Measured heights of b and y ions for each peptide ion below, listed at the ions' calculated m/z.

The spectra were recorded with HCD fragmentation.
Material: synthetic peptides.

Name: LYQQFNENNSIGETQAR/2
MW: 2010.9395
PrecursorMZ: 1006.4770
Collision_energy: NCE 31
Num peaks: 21
175.119 17 y1
246.156 15 y2
277.155 20 b2
374.215 12 y3
405.213 24 b3
475.262 40 y4
533.272 11 b4
604.305 12 y5
661.326 100 y6
680.340 7 b5
774.410 25 y7
794.383 2 b6
861.442 36 y8
923.426 3 b7
975.485 31 y9
1089.528 52 y10
1218.571 30 y11
1332.614 66 y12
1479.682 50 y13
1607.741 21 y14
1735.799 4 y15

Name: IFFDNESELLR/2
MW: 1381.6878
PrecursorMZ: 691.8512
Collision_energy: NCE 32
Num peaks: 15
175.119 7 y1
261.160 27 b2
288.203 4 y2
401.287 6 y3
408.228 1 b3
523.255 1 b4
530.330 5 y4
561.775 3 y9++
617.362 24 y5
635.309 2 y10++
746.404 11 y6
860.447 32 y7
975.474 52 y8
1122.543 100 y9
1269.611 18 y10

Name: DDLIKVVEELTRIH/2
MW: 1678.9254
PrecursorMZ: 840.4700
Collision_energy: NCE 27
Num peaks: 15
156.077 75 y1
344.145 100 b3
457.229 50 b4
612.359 75 y10++
668.901 25 y11++
684.393 75 b6
706.393 50 b12++
725.443 50 y12++
762.935 75 b13++
768.436 25 y6
783.461 50 b7
897.479 50 y7
996.547 100 y8
1095.616 75 y9
1223.711 50 y10

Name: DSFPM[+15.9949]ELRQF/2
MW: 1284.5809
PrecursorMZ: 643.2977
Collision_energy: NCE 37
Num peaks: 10
166.086 35 y1
203.066 24 b2
294.145 6 y2
450.246 32 y3
468.734 100 y7++
542.268 3 y8++
563.330 76 y4
692.373 100 y5
839.408 62 y6
936.461 82 y7

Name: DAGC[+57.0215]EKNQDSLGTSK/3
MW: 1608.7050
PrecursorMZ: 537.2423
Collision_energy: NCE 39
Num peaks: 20
147.113 48 y1
187.071 88 b2
234.145 79 y2
244.093 15 b3
335.193 27 y3
354.182 6 y7++
392.214 100 y4
505.298 36 y5
533.166 3 b5
539.280 15 y10++
592.330 67 y6
603.802 3 y11++
683.817 6 y12++
707.357 36 y7
712.328 15 y13++
775.304 9 b7
835.416 15 y8
949.458 27 y9
1077.553 9 y10
1206.596 3 y11

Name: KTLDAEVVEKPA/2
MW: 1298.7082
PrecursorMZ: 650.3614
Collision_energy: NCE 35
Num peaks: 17
187.108 100 y2
230.150 3 b2
315.203 10 y3
343.234 3 b3
444.245 2 y4
458.261 7 b4
529.298 3 b5
543.314 2 y5
605.838 2 b11++
658.341 11 b6
757.409 18 b7
842.462 2 y8
856.477 10 b8
957.489 2 y9
985.520 9 b9
1113.615 4 b10
1171.620 2 y11